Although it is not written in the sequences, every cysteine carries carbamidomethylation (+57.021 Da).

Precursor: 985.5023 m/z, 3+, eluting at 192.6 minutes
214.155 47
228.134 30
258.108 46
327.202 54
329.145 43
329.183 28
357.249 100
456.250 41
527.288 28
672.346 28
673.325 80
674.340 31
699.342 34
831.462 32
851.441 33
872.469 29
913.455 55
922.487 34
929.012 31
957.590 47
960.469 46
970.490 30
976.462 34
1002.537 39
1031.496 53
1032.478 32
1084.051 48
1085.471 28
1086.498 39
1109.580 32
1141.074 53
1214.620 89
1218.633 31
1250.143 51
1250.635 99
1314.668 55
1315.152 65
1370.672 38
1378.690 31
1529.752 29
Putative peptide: VVQEAFNYM[Oxidation]LSDAAQDKAPSLGFVPLK (prob. 0.90)
PTMs: oxidation on M9; Elemental formula: C134H208N32O41S; Explained intensity: 53%; Cleavages seen: 11 of 26; Neutral mass: 2953.485 Da; Residues the ladder does not order: S11-A18, P19-V24, P25-K27
Fragment ions:
| m/z | ion |
|---|---|
| 228.134 | internal VQ |
| 258.108 | internal QE |
| 327.202 | b3 |
| 329.145 | internal QEA |
| 357.249 | y3 |
| 456.250 | b4 |
| 527.288 | b5 |
| 674.340 | b6 |
| 872.469 | y17++ |
| 929.012 | y18++ |
| 957.590 | y9 |
| 1002.537 | y19++ |
| 1084.051 | y20++ |
| 1141.074 | y21++ |
| 1214.620 | y22++ |
| 1250.143 | y23++ |
| 1250.635 | y23++ isotope |
| 1314.668 | y24++ |
| 1378.690 | y25++ |

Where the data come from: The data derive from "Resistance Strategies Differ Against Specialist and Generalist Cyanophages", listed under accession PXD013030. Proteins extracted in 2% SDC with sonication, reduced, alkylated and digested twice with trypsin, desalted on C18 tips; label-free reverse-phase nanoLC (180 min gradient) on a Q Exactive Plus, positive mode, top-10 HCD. Recorded for this sample: organism: Synechococcus; treatment: uninfected. The protease here was trypsin. The data were collected using HCD fragmentation.